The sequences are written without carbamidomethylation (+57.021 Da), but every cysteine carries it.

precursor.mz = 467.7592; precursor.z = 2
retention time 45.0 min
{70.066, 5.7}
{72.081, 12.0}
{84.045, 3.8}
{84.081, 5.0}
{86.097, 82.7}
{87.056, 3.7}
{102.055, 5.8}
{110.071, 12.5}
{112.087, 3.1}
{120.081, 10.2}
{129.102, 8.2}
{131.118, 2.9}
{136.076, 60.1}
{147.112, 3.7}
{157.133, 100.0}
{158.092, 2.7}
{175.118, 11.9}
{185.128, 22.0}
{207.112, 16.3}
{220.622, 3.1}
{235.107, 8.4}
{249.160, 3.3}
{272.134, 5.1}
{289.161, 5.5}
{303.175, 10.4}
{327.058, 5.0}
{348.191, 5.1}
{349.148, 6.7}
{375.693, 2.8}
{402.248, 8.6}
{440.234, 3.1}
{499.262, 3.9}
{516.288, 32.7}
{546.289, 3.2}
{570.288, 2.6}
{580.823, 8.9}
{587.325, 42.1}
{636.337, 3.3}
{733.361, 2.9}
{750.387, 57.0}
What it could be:
* AIYANINR, 99%
PTMs: none
Elemental formula: C41H67N13O12
Monoisotopic mass: 933.5032 Da
Bond coverage: 6 of 7
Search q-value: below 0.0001
From protein: Putative pyruvate, phosphate dikinase regulatory protein (BATR1942_10925, A0ABM5LYZ4)
Location: 221-228
Species: Bacillus atrophaeus
Order not shown by the fragments: A1-I2
Ion assignments: imm. L/I (86.097), imm. N (87.056), imm. R-17 (112.087), imm. Y (136.076), a2 (157.133), y1-17 (158.092), y1 (175.118), b2 (185.128), internal-YA-28 (207.112), internal-YA (235.107), y2-17 (272.134), y2 (289.161), b3 (348.191), internal-YAN (349.148), y6^2 (375.693), y3 (402.248), y4-17 (499.262), y4 (516.288), y5 (587.325), y6-17 (733.361), y6 (750.387)

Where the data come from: Source species: Bacillus atrophaeus ATCC 9372. Peptides were generated by digestion with trypsin. The instrument was Q Exactive HF.